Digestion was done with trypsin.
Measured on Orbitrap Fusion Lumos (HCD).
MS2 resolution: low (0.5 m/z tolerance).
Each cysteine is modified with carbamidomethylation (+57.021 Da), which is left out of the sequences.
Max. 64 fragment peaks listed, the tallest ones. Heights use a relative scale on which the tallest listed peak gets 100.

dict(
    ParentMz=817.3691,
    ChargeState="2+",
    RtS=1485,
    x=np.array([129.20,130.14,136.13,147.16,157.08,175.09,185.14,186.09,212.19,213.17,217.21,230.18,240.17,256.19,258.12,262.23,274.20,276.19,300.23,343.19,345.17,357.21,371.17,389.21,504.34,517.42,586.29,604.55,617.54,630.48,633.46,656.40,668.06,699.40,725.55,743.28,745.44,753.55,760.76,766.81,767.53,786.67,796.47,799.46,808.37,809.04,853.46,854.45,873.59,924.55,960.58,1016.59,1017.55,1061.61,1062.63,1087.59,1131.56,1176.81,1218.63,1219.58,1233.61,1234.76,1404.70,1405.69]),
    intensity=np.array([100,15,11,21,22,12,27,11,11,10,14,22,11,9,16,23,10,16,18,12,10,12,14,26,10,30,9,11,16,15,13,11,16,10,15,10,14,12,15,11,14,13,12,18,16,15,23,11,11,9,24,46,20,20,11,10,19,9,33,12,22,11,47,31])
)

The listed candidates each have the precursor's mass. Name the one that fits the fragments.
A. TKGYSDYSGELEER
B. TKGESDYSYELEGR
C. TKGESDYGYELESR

C, sequence TKGESDYGYELESR. Matched b and y ions stand at 4 for A, 8 for B and 12 for C.

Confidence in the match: 99%
Fragment ions:
imm. Y	136.13
y1	175.09
b2-H2O	212.19
b2	230.18
y2	262.23
y4	504.34
y5	633.46
y6	796.47
precursor-H2O++	808.37
y7	853.46
y7 13C	854.45
y8	1016.59
y8 13C	1017.55
y9	1131.56
y10	1218.63
y10 13C	1219.58
y12	1404.70
y12 13C	1405.69